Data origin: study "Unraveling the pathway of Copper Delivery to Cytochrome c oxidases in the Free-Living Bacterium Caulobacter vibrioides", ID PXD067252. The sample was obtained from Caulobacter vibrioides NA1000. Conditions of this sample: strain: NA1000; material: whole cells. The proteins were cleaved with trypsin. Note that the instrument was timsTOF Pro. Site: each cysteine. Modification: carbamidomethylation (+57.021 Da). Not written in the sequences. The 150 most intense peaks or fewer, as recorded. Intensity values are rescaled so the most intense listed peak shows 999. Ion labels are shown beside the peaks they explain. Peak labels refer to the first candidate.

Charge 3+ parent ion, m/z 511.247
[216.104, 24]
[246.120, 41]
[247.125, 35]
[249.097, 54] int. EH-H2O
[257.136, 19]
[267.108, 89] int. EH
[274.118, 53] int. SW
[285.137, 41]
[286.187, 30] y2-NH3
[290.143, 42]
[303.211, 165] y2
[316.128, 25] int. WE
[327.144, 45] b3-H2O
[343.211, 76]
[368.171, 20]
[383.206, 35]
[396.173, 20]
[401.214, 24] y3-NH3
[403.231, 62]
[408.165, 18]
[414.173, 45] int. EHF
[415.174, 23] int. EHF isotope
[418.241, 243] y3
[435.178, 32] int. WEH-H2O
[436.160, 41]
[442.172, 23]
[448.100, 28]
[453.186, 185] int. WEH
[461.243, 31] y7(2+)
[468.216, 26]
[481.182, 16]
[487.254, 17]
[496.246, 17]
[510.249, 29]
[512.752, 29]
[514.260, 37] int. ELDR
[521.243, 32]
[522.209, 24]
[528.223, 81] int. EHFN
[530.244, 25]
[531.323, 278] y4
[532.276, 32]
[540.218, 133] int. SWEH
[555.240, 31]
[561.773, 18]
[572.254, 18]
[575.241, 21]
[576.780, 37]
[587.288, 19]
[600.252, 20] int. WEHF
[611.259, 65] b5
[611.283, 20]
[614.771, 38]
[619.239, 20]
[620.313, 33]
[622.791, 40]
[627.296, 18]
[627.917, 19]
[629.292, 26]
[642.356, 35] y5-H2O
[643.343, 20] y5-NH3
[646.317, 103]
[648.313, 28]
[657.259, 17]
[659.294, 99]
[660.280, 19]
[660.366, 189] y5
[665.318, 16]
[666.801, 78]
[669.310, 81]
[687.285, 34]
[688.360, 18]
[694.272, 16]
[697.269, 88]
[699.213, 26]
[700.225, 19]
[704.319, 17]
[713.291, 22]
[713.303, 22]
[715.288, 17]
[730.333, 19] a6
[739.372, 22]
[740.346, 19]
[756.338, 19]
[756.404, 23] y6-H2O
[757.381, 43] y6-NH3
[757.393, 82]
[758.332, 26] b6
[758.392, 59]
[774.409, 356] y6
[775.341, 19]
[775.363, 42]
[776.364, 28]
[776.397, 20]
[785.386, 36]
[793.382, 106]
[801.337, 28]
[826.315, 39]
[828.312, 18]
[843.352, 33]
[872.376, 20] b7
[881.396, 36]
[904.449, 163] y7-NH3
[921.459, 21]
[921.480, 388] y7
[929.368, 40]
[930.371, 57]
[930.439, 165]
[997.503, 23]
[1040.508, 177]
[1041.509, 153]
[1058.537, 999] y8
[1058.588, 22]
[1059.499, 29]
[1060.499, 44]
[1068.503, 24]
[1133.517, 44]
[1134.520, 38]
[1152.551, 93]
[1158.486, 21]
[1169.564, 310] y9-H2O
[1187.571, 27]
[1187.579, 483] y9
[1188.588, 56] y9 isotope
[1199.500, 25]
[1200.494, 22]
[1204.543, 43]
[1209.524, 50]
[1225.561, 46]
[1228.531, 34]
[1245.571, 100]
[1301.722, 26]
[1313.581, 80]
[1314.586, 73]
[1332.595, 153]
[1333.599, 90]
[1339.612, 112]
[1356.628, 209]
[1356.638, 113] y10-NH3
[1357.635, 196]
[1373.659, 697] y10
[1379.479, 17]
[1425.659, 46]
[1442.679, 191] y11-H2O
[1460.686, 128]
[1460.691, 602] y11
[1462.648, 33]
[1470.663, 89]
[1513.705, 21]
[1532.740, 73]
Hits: {"ASWEHFNELDRK": 0.99}
PTMs: none
Formula: C68H98N20O21
Theoretical neutral mass: 1530.7215 Da
Bonds covered: 10 of 11
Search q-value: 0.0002
From protein: Urocanate hydratase (hutU, B8H2R9)
Protein positions: 111-122